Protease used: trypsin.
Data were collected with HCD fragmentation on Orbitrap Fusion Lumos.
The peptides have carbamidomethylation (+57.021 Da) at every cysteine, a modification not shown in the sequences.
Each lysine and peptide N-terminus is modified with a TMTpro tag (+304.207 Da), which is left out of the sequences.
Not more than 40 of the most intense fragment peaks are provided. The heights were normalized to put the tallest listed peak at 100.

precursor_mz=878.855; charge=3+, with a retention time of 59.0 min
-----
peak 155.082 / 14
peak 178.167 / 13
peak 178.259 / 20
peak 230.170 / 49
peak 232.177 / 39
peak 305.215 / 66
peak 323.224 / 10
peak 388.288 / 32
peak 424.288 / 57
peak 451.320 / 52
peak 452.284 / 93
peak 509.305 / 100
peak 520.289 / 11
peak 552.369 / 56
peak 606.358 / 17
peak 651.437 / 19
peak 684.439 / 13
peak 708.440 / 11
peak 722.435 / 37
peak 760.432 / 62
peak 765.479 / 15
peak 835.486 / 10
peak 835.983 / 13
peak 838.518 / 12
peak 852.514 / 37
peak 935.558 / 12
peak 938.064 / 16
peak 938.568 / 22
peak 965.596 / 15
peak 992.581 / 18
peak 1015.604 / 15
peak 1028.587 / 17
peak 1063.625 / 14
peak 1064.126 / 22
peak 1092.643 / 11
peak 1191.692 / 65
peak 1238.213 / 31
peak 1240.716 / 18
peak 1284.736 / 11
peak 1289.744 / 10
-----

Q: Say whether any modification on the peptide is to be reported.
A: No modification to report.

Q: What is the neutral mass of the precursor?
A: 2633.543 Da, where the mass equals 3 times (m/z − 1.00728).

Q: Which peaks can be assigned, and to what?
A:
y1: 451.32
y2: 552.37
y3: 651.44
y4: 765.48
y5: 852.51
y6: 965.60
y8: 1191.69
y12^2: 938.06
y15^2: 1063.63
b1: 452.28
b2: 509.31
b3: 606.36
b5: 760.43
b9^2: 722.44
b11^2: 835.49
a1: 424.29
int(GP): 155.08
int(PPGK): 684.44
tag ion: 305.22
b11^2+i: 835.98
y12^2+i: 938.57
y15^2+i: 1064.13

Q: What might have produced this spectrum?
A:
1. FGPPGPPGKPEISNVTK, confident

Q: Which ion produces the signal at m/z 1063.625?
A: The peak at m/z 1063.625 belongs to y15^2, i.e. the last 15 residues (PPGPPGKPEISNVTK), charge 2+.

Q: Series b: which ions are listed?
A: b1, b2, b3, b5, b9 and b11.

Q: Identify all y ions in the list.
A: y1, y2, y3, y4, y5, y6, y8, y12 and y15.

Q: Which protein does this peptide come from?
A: Titin (Ttn, A2ASS6), residues 22358 to 22374.